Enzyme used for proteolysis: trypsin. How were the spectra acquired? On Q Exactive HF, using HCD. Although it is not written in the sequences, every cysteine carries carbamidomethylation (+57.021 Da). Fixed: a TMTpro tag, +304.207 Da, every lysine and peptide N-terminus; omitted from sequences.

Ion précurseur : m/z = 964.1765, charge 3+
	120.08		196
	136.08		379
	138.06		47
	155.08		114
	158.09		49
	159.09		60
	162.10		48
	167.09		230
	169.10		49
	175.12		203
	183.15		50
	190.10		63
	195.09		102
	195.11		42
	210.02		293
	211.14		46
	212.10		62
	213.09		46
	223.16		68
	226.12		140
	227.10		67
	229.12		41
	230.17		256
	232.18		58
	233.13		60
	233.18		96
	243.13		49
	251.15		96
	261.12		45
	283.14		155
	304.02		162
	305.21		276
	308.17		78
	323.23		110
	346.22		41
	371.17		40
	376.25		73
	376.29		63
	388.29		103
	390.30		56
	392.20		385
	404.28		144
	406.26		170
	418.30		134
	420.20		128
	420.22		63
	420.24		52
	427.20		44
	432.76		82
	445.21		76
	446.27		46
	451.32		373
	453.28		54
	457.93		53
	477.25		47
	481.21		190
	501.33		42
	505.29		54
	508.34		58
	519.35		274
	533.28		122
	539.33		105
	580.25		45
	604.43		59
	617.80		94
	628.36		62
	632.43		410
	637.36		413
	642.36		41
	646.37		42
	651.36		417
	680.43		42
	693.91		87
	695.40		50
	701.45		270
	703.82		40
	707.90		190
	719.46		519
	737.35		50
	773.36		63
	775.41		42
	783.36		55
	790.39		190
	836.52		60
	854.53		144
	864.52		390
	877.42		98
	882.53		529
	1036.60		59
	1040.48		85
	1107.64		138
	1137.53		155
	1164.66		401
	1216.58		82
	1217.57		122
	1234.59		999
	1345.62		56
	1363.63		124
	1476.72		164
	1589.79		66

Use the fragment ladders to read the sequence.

Precursor neutral mass is 2889.508 Da (m/z 964.1765, charge state 3+).

y ladder, read from the C-terminal end, beginning with water plus a proton (19.018):
y1 175.12: +156.10 = R
y ion 420.22: +245.10 = a gap that fits M + N (order open)
y ion 580.25: +160.03 = C(+57.02)
y ion 790.39: +210.14 = a gap that fits L/I + P (order open)
y ion 877.42: +87.03 = S
y ion 1040.48: +163.06 = Y
y ion 1137.53: +97.05 = P
y ion 1234.59: +97.06 = P
y ion 1363.63: +129.04 = E
y ion 1476.72: +113.09 = L/I
y ion 1589.79: +113.07 = L/I
Going from the last y ion to the whole peptide (MH+): 1300.72 = a gap that this step does not resolve

The b series goes from the N-terminus, and its starting value is a proton (1.007):
b1 406.26: +405.25 = T with the terminal +304.21
b2 519.35: +113.09 = L/I
b3 632.43: +113.08 = L/I
b4 719.46: +87.03 = S
b5 882.53: +163.07 = Y
b7 1036.60: +154.07 = a gap that fits G + P (order open)
b8 1107.64: +71.04 = A
b9 1164.66: +57.02 = G

Joining the ladders at b 1164.66 and y 1589.79: 137.07 = H

Result: TLLSY<gap 154.07>AGHLLEPPYS<gap 210.14>C<gap 245.10>R, incomplete where a mass is shown. L stands for leucine or isoleucine, which have the same mass.

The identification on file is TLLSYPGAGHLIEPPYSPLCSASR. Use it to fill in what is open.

The gap of 154.07 is PG, calculated 154.074.
The gap of 210.14 is PL, calculated 210.137.
The gap of 245.10 is SAS, calculated 245.101.
Total: 2889.502 Da calculated, 2889.508 Da from the precursor.

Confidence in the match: 99%
What each peak is: 175.12 is y1 | 420.22 is y4 | 580.25 is y5 | 790.39 is y7 | 877.42 is y8 | 1040.48 is y9 | 1137.53 is y10 | 1234.59 is y11 | 617.80 is y11^2 | 1363.63 is y12 | 1476.72 is y13 | 1589.79 is y14 | 406.26 is b1 | 519.35 is b2 | 632.43 is b3 | 719.46 is b4 | 882.53 is b5 | 1036.60 is b7 | 1107.64 is b8 | 1164.66 is b9 | 651.36 is b10^2 | 707.90 is b11^2 | 158.09 is y1-NH3 | 773.36 is y7-NH3 | 1216.58 is y11-H2O | 1217.57 is y11-NH3 | 1345.62 is y12-H2O | 501.33 is b2-H2O | 701.45 is b4-H2O | 864.52 is b5-H2O | 642.36 is b10-H2O^2 | 604.43 is a3 | 854.53 is a5 | 155.08 is int(PG) | 167.09 is int(GH-CO) | 183.15 is int(PL-CO) | 195.09 is int(GH) | 195.11 is int(PP) | 211.14 is int(PL) | 223.16 is int(HL-CO) | 226.12 is int(PGA) | 227.10 is int(EP) | 233.13 is int(YP-CO) | 243.13 is int(IE) | 251.15 is int(HL) | 261.12 is int(YP) | 283.14 is int(PGAG) | 308.17 is int(GHL) | 371.17 is int(PLC) | 420.20 is int(PGAGH) | 445.21 is int(PPYS) | 533.28 is int(PGAGHL) | 136.08 is imm. Y | 305.21 is tag ion